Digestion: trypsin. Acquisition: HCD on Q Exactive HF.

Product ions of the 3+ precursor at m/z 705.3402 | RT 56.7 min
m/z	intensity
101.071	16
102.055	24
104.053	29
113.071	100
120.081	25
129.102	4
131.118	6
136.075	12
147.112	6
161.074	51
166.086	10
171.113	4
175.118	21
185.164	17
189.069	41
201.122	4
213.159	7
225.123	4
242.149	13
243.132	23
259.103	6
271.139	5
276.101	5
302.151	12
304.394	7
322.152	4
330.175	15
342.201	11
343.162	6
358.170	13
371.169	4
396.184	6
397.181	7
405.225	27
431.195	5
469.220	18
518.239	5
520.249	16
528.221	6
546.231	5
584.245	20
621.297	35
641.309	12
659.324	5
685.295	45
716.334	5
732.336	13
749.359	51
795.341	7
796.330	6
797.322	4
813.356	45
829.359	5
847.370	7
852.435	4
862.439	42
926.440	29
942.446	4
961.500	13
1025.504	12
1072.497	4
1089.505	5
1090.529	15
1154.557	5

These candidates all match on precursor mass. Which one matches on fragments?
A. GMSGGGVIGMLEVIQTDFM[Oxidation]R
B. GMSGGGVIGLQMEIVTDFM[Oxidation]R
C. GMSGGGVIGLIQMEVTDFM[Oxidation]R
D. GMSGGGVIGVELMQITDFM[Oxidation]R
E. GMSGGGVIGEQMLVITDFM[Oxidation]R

Option A: GMSGGGVIGMLEVIQTDFM[Oxidation]R.

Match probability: 99%
Annotated peaks:
101.07,Q immonium
102.06,E immonium
104.05,M immonium
120.08,F immonium
161.07,a2
171.11,int IG
175.12,y1
185.16,int VI-CO
189.07,b2
213.16,int VI
225.12,int LE-H2O
242.15,int IQ
243.13,int LE
259.10,int SGGG
271.14,int GGGV
276.10,b3
302.15,int IGM
322.15,y2
342.20,int LEV
405.23,y3-CH4SO
431.20,int GMLE
469.22,y3
518.24,a7
520.25,y4-CH4SO
528.22,b7-H2O
546.23,b7
584.25,y4
621.30,y5-CH4SO
641.31,b8-H2O
659.32,b8
685.30,y5
716.33,b9
749.36,y6-CH4SO
795.34,y6-H2O
796.33,y6-NH3
813.36,y6
829.36,b10-H2O
847.37,b10
862.44,y7-CH4SO
926.44,y7
942.45,b11-H2O
1025.50,y8
1089.51,b12
1154.56,y9